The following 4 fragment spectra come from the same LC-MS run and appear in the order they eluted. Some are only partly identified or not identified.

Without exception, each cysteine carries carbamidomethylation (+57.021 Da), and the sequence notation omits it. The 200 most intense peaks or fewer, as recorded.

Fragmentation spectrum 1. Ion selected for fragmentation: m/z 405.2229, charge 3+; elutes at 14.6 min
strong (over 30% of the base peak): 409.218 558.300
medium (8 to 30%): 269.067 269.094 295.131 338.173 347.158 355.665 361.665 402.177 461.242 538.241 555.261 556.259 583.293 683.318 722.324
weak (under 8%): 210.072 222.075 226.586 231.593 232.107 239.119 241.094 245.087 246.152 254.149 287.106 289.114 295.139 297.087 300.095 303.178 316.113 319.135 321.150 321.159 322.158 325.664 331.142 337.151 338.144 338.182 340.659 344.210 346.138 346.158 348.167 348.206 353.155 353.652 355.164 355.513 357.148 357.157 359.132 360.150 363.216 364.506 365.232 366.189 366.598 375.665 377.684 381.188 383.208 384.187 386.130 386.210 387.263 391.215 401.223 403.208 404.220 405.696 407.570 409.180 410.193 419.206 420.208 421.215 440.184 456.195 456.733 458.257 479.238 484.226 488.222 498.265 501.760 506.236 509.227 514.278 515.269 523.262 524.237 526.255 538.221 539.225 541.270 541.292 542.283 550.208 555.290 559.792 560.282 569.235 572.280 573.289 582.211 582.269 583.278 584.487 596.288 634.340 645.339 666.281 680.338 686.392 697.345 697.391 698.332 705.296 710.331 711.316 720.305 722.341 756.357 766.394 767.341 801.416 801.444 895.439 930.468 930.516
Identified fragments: [(246.152, "y2+ +AR"), (303.178, "y3+ +G"), (461.242, "y5+ +GT"), (558.300, "y6+ +P"), (686.392, "y7+ +K"), (801.416, "y8+ +D"), (930.468, "y9+ +E"), (386.210, "y4-H2O+"), (541.270, "y6-NH3+"), (456.733, "y9-H2O++"), (542.283, "y11-NH3++"), (316.113, "AED internal"), (384.187, "PGTGA internal")]
Peptide: LVAEDKPGTGAR [confident, 99%]

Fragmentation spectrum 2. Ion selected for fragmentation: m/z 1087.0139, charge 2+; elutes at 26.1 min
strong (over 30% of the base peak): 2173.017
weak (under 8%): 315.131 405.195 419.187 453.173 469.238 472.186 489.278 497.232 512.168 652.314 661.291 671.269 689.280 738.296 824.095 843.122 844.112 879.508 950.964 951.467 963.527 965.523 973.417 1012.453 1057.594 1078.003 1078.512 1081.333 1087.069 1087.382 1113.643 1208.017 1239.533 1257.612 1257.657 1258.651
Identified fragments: [(489.278, "y4+"), (1257.612, "y11+"), (689.280, "b8+"), (973.417, "b11+ +VQG"), (671.269, "b8-H2O+"), (1078.003, "p-H2O++"), (2173.017, "p+"), (1078.512, "p-H2O++ isotope")]
Peptide: TGDTEGGAVQGTYGLNYGEKR [possible, 60%]

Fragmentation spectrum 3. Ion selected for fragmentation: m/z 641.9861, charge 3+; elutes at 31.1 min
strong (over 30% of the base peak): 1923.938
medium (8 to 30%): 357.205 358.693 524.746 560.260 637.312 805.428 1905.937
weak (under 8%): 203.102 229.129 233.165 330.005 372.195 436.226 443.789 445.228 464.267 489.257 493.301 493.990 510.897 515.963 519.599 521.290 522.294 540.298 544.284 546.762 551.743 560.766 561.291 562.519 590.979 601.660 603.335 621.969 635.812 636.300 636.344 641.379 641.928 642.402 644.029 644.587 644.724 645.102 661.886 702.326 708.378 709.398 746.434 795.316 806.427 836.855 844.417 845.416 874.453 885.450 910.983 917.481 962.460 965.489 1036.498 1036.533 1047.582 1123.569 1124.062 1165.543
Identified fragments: [(464.267, "y4+"), (708.378, "y6+ +ML"), (805.428, "y7+ +P"), (1036.498, "y9+ +CA"), (1165.543, "y10+ +E"), (702.326, "y12++ +HT"), (521.290, "b4+"), (524.746, "b8++"), (560.260, "b9++ +A"), (229.129, "y2-NH3+"), (551.743, "b9-NH3++"), (636.300, "p-NH3+++"), (1923.938, "p+"), (560.766, "b9++ isotope"), (806.427, "y7+ isotope")]
Peptide: RLNHHTECAPMLFAAR [probable, 90%]

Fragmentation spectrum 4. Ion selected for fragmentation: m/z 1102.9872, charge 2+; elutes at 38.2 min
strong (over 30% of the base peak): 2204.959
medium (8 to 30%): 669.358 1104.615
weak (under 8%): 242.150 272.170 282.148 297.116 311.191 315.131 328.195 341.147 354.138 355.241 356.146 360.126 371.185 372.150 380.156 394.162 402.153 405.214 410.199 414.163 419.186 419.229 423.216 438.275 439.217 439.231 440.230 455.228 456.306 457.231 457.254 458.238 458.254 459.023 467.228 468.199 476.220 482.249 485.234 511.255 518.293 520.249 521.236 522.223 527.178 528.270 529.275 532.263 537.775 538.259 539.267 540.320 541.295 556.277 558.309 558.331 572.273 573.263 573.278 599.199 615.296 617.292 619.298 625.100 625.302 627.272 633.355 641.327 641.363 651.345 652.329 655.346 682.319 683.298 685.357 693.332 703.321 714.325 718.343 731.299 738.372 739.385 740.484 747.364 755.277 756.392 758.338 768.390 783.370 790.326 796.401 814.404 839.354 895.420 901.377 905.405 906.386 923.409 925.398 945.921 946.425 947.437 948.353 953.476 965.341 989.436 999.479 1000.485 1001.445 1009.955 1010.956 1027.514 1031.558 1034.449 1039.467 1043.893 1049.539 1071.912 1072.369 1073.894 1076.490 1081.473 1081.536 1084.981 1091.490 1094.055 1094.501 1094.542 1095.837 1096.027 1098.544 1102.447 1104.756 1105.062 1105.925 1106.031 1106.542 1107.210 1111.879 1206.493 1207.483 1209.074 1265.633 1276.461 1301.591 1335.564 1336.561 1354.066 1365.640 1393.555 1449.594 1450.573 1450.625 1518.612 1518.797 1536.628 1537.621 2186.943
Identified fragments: [(457.254, "y3+ +FYK"), (572.273, "y4+ +D"), (758.338, "y6+ +GE"), (905.405, "y7+ +F"), (1034.449, "y8+ +E"), (1091.490, "y9+ +G"), (1206.493, "y10+ +D"), (1335.564, "y11+ +E"), (1449.594, "y13+ +GG"), (1536.628, "y14+ +S"), (945.921, "y18++"), (1009.955, "y19++ +Q"), (315.131, "b3+ +EGQ"), (372.150, "b4+ +G"), (485.234, "b5+ +L"), (556.277, "b6+ +A"), (669.358, "b7+ +I"), (756.392, "b8+ +S"), (999.479, "b11+ +GGE"), (683.298, "y5-H2O+"), (1518.612, "y14-H2O+"), (1001.445, "y19-NH3++"), (297.116, "b3-H2O+"), (354.138, "b4-H2O+"), (467.228, "b5-H2O+"), (538.259, "b6-H2O+"), (651.345, "b7-H2O+"), (652.329, "b7-NH3+"), (738.372, "b8-H2O+"), (796.401, "b9-NH3+"), (641.363, "a7+"), (2204.959, "p+"), (242.150, "GLA internal"), (946.425, "y18++ isotope"), (1000.485, "b11+ isotope"), (1537.621, "y14+ isotope")]
Peptide: EGQGLAISGGEDGEFGEDFYK [probable, 90%]

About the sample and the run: Organism(s): Caulobacter vibrioides NA1000. Conditions of this sample: strain: NA1000; material: whole cells. Enzyme: trypsin. The data come from timsTOF Pro.